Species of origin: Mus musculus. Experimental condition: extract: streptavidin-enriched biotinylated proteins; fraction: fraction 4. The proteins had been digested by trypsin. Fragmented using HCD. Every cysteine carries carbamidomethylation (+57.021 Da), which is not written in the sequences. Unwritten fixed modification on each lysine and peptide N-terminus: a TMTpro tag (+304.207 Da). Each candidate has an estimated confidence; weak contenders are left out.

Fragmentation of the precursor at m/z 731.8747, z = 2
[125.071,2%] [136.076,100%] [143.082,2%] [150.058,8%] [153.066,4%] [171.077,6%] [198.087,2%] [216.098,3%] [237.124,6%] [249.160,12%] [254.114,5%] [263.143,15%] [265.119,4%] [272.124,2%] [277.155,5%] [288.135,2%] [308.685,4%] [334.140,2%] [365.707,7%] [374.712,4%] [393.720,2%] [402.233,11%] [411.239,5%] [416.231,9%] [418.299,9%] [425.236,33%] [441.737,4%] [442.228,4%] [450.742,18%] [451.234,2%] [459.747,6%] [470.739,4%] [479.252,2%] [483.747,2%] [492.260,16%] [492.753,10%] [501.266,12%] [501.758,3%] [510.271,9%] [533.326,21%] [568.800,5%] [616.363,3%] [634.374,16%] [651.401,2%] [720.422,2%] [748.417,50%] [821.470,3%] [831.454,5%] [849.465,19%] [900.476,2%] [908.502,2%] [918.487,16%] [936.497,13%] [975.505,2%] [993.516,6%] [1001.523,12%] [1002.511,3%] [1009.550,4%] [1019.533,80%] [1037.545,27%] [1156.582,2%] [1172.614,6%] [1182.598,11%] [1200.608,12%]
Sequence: LDTNTSTYLM
Confidence: 99%
Could also be: n/a
Chemical formula: C57[13C]7H104N12[15N]2O22S; Monoisotopic mass: 1461.7346 Da; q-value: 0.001; Order not fixed by the main ion series: none
Fragment annotation:
[125.071,2%][n/a] [136.076,100%][Y immonium] [143.082,2%][n/a] [150.058,8%][y1] [153.066,4%][n/a] [171.077,6%][n/a] [198.087,2%][int TN-H2O] [216.098,3%][int TN] [237.124,6%][int TY-CO] [249.160,12%][int YL-CO] [254.114,5%][n/a] [263.143,15%][y2] [265.119,4%][int TY] [272.124,2%][n/a] [277.155,5%][int YL] [288.135,2%][n/a] [308.685,4%][n/a] [334.140,2%][n/a] [365.707,7%][n/a] [374.712,4%][n/a] [393.720,2%][n/a] [402.233,11%][n/a] [411.239,5%][n/a] [416.231,9%][n/a] [418.299,9%][b1] [425.236,33%][n/a] [441.737,4%][n/a] [442.228,4%][n/a] [450.742,18%][n/a] [451.234,2%][n/a] [459.747,6%][n/a] [470.739,4%][n/a] [479.252,2%][n/a] [483.747,2%][n/a] [492.260,16%][n/a] [492.753,10%][n/a] [501.266,12%][n/a] [501.758,3%][n/a] [510.271,9%][n/a] [533.326,21%][b2] [568.800,5%][n/a] [616.363,3%][b3-H2O] [634.374,16%][b3] [651.401,2%][n/a] [720.422,2%][a4] [748.417,50%][b4] [821.470,3%][a5] [831.454,5%][b5-H2O] [849.465,19%][b5] [900.476,2%][n/a] [908.502,2%][a6] [918.487,16%][b6-H2O] [936.497,13%][b6] [975.505,2%][n/a] [993.516,6%][n/a] [1001.523,12%][n/a] [1002.511,3%][n/a] [1009.550,4%][a7] [1019.533,80%][b7-H2O] [1037.545,27%][b7] [1156.582,2%][n/a] [1172.614,6%][a8] [1182.598,11%][b8-H2O] [1200.608,12%][b8]